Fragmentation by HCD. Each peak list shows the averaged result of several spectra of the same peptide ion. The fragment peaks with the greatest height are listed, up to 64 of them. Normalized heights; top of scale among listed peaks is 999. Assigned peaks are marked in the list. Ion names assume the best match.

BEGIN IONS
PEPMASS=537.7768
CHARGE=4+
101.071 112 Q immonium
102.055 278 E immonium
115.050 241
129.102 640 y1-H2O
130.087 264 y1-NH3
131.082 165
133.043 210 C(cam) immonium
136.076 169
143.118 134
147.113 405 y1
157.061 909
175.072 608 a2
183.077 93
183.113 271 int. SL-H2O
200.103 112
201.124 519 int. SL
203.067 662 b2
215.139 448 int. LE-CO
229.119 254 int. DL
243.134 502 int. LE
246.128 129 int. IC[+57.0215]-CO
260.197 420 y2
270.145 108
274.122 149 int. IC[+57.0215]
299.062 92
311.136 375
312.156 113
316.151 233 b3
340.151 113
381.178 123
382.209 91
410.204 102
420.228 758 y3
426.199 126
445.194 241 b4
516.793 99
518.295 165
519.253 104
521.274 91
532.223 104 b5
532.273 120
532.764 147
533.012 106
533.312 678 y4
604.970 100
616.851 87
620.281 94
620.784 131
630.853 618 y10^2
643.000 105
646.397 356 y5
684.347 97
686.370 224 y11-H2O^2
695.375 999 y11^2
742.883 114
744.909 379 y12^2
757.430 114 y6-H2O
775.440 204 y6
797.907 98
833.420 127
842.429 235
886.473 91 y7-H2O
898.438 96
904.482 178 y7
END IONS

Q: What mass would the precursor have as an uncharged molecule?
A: The value is 2147.078 Da, the product of (m/z − 1.00728) and 4.

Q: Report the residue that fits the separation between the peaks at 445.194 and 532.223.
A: The gap comes to 87.029. The residue that fits is serine (S), residue mass 87.032.

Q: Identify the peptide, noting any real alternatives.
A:
1. SDLESQVESLREELIC[+57.0215]LK	0.99